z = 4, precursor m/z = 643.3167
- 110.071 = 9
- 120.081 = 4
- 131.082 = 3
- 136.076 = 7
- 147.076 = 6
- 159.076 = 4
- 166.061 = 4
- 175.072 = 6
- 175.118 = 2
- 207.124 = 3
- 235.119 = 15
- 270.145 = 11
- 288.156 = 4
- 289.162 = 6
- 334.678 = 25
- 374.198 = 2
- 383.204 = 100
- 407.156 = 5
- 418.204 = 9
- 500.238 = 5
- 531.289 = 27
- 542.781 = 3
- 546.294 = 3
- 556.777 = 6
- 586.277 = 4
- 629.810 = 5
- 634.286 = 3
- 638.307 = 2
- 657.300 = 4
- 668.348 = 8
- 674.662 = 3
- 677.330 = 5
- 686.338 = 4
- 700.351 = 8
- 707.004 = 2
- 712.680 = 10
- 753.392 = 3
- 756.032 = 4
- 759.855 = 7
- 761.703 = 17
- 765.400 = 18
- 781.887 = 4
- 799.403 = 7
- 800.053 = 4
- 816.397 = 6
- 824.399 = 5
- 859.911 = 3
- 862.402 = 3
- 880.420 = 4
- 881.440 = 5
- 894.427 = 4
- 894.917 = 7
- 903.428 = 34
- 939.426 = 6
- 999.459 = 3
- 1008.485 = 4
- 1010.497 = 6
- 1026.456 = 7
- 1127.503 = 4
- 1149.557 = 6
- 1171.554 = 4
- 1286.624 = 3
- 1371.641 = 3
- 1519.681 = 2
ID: SSLFNTDRIDHLYQDPHIENR
Probability: 99%
Modified residues: none | Elemental formula: C111H168N34O37 | Calculated mass: 2569.2310 Da | Matched intensity: 79% | Bond coverage: 15 of 20 | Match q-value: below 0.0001 | Order not fixed by the main ion series: T6-D10
Fragment matches: 110.071 imm(H), 120.081 imm(F), 136.076 imm(Y), 147.076 a2+, 175.072 b2+, 175.118 y1+, 207.124 PH-CO internal, 235.119 PH internal, 270.145 b3-H2O+, 288.156 b3+, 289.162 y2+, 334.678 y5++, 374.198 y6-H2O++, 383.204 y6++, 407.156 YQD internal, 418.204 y3+, 531.289 y4+, 586.277 y9++, 668.348 y5+, 674.662 y16+++, 700.351 b12++, 712.680 y17+++, 759.855 y12-H2O++, 761.703 y18+++, 765.400 y6+, 781.887 b13++, 799.403 y19+++, 816.397 y13-H2O++, 880.420 y7+, 894.427 b15-H2O++, 894.917 b15-NH3++, 903.428 b15++, 1008.485 y8+, 1149.557 b10+, 1171.554 y9+, 1286.624 b11+, 1519.681 y12-NH3+

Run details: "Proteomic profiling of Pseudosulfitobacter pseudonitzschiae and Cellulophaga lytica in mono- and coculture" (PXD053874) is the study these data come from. Species in the dataset: Cellulophaga lytica and Pseudosulfitobacter pseudonitzschiae. The digestion used trypsin. Peptides were fragmented with HCD and the spectra were recorded on Orbitrap Exploris 480.